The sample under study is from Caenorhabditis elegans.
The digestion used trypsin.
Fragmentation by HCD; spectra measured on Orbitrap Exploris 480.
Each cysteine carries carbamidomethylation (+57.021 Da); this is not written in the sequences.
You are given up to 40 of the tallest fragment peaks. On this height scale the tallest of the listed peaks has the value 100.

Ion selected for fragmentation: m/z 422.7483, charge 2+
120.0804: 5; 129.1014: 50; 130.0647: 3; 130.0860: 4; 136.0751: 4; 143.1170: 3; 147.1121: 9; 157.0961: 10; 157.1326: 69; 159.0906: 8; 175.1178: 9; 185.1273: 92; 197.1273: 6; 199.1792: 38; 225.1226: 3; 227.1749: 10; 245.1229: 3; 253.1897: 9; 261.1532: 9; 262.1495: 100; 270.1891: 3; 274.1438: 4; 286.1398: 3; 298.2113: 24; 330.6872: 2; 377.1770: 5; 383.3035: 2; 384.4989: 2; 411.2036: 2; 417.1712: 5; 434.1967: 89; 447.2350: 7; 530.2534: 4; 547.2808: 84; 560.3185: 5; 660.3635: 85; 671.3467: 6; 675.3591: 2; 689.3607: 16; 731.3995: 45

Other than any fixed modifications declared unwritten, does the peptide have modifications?
No.

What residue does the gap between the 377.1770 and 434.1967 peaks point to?
The match is glycine (G): gap 57.0197, residue mass 57.0215.

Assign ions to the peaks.
y1 175.1178, y2 262.1495, y3 377.1770, y4 434.1967, y5 547.2808, y5++ 274.1438, y6 660.3635, y6++ 330.6872, y7 731.3995, b2 185.1273, b3 298.2113, y2-NH3 245.1229, y4-NH3 417.1712, y5-NH3 530.2534, a2 157.1326, LI-CO internal 199.1792, LI internal 227.1749, IGD internal 286.1398

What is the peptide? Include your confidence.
{"LALIGDSR": 0.99}

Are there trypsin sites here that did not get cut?
No.

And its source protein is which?
Winged helix-turn-helix domain-containing protein (CELE_H14E04.2, H2L0A6), residues 316 to 323.

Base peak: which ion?
mz=262.1495; ion=y2; description=the last 2 residues (SR), charge 1+